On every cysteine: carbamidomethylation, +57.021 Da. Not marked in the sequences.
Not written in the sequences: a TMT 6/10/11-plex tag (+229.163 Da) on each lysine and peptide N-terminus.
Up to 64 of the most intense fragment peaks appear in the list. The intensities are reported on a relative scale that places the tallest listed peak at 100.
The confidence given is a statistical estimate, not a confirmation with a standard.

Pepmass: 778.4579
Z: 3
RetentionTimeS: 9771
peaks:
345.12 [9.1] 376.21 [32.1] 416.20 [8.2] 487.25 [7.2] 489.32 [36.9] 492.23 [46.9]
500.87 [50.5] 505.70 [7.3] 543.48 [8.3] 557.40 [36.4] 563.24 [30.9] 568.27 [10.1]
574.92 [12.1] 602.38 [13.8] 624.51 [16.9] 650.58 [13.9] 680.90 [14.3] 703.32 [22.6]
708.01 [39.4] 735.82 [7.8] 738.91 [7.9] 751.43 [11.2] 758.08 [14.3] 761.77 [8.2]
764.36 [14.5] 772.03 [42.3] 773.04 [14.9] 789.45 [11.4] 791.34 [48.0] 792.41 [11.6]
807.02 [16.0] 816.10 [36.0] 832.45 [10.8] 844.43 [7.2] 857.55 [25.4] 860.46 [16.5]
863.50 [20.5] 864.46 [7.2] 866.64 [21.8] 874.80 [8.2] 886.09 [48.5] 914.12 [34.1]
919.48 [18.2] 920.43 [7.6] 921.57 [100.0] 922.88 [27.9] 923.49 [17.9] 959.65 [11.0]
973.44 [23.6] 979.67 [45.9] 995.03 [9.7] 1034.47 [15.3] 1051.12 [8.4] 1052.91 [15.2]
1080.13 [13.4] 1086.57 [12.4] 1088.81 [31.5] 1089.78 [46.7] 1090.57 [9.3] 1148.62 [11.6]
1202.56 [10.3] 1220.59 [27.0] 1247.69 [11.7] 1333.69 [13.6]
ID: PLQPVVHIWDSETLLK (99%)
Modifications: only the fixed ones | Elemental formula: C104[13C]8H179N23[15N]2O28 | Calculated monoisotopic mass: 2332.3560 Da | Mass error: -1.8 ppm | Explained intensity: 47% | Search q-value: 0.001 | From protein: Echinoderm microtubule-associated protein-like 3 (EML3, Q32P44) | Protein's organism: Homo sapiens | Residues whose order the peaks leave open: P1-Q3, P4-V5
Peak assignments: 376.21: y1, 489.32: y2, 500.87: b7++, 557.40: b8++, 568.27: b3, 602.38: y3, 650.58: b9++, 703.32: y4, 708.01: b10++, 735.82: y10++, 751.43: b11++, 764.36: b5, 807.02: b12-H2O++, 816.10: b12++, 832.45: y5, 857.55: b13-H2O++, 863.50: b6, 864.46: b6 isotope, 866.64: b13++, 914.12: b14-H2O++, 919.48: y6, 920.43: y6 isotope, 922.88: b14++, 979.67: b15++, 995.03: y15-H2O++, 1034.47: y7, 1202.56: y8-H2O, 1220.59: y8, 1333.69: y9

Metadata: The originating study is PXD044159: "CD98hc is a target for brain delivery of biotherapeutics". The sample was taken from Homo sapiens. Protein cleavage by trypsin. The spectra come from Orbitrap Fusion, and fragmentation was by CID. Fragment m/z values are accurate only to about 0.5.